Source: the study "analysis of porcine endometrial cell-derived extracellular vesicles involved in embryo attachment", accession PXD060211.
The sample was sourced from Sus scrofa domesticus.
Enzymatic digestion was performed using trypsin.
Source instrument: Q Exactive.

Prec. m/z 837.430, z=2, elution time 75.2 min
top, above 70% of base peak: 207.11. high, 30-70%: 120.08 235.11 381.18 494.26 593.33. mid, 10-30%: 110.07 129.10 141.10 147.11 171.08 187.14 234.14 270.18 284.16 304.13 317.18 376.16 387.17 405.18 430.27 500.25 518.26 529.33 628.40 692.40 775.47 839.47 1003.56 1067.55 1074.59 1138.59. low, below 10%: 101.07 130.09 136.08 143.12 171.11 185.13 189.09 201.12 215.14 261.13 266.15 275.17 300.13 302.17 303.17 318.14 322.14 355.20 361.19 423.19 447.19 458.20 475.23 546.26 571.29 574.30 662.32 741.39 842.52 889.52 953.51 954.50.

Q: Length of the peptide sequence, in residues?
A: Length: 15 residues.

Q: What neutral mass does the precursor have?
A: 1672.845 Da; that is (m/z − 1.00728) times 2.

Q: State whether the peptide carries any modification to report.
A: Yes, it bears oxidation on M13.

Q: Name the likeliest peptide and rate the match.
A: SFSTLANNFVVIM(ox)SK - very high

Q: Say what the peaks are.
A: 207.11: a2 | 235.11: b2 | 381.18: y3 | 494.26: y4 | 593.33: y5 | 120.08: F immonium | 405.18: b4-18 | 304.13: b3-18 | 430.27: y4-64 | 234.14: y2 | 129.10: y1-18 | 529.33: y5-64 | 1138.59: y10 | 692.40: y6 | 1074.59: y10-64 | 284.16: STL-18 internal | 317.18: y3-64 | 839.47: y7 | 1003.56: y9-64 | 147.11: y1 | 171.08: ST-18 internal | 187.14: TL-28 internal | 628.40: y6-64 | 1067.55: y9 | 775.47: y7-64 | 518.26: b5-18 | 376.16: NNF internal | 215.14: TL internal | 322.14: b3 | 475.23: NNFV internal | 300.13: ANN internal | 953.51: y8 | 130.09: y1-17 | 361.19: NFV internal | 185.13: LA internal | 261.13: IM(ox) internal | 189.09: ST internal | 302.17: STL internal

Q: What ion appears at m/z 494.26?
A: m/z 494.26, ion y4, the last 4 residues (IMSK), charge 1+.

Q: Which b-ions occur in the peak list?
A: b2 and b3.